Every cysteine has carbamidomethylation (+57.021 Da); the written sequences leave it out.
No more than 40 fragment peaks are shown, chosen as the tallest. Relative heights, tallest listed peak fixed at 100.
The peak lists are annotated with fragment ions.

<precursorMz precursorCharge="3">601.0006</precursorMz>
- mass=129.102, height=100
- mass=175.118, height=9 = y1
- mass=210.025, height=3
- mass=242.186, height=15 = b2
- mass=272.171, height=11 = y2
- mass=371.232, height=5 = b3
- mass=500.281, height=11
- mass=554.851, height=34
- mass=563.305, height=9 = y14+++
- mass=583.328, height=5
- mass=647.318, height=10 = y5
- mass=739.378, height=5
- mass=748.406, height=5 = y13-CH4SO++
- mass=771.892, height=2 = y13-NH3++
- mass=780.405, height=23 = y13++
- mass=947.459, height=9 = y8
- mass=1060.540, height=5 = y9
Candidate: LKEELKLSNVM[+15.9949]EVPR, 99%
Modifications: oxidation on M11; Precursor mass error: -0.9 ppm; Share of listed intensity explained: 40%; Backbone bonds with an ion: 8 of 14; Source protein: Large ribosomal subunit protein uL5 (rplE, Q88QM3); Organism: Pseudomonas putida; Observed mass: 1799.980 Da

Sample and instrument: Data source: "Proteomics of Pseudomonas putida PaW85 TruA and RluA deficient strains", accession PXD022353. The sample under study is from Pseudomonas putida KT2440. Enzyme used for proteolysis: trypsin. MS instrument: LTQ Orbitrap XL.